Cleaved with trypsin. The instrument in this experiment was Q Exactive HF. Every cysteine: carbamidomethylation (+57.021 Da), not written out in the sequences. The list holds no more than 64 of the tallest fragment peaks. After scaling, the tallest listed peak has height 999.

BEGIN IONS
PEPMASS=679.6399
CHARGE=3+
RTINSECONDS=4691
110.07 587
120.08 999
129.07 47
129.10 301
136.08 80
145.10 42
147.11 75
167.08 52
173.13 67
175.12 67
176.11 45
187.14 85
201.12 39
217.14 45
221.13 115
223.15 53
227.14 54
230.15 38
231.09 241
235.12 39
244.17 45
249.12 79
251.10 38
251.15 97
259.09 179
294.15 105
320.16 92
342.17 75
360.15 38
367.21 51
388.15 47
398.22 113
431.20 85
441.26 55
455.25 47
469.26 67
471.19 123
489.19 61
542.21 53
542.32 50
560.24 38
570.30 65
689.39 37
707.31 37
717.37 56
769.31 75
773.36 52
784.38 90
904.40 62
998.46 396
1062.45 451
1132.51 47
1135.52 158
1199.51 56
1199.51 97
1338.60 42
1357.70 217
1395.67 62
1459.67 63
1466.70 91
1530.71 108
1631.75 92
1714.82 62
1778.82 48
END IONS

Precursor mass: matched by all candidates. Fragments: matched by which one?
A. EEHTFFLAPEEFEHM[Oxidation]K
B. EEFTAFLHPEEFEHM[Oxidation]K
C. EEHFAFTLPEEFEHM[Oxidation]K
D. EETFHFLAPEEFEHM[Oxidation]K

B.

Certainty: near certain
Peak annotations:
imm(F)	120.08
imm(H)	110.07
y(8)	1062.45
y(8)-64	998.46
y(1)-18	129.10
a(2)	231.09
b(2)	259.09
y(9)-64	1135.52
int(FT-28)	221.13
int(FLH)	398.22
y(12)	1530.71
y(2)	294.15
y(9)	1199.51
int(LH)	251.15
y(13)	1631.75
int(FTA)	320.16
y(12)-64	1466.70
y(3)	431.20
int(FT)	249.12
y(1)	147.11
int(PEEFEH)	769.31
int(AFLH)	469.26
y(11)	1459.67
y(14)-64	1714.82
y(11)-64	1395.67
b(4)-18	489.19
int(LH-28)	223.15
y(3)-64	367.21
y(14)	1778.82
b(3)-18	388.15
int(HP)	235.12
y(4)	560.24
y(2)-64	230.15
y(5)	707.31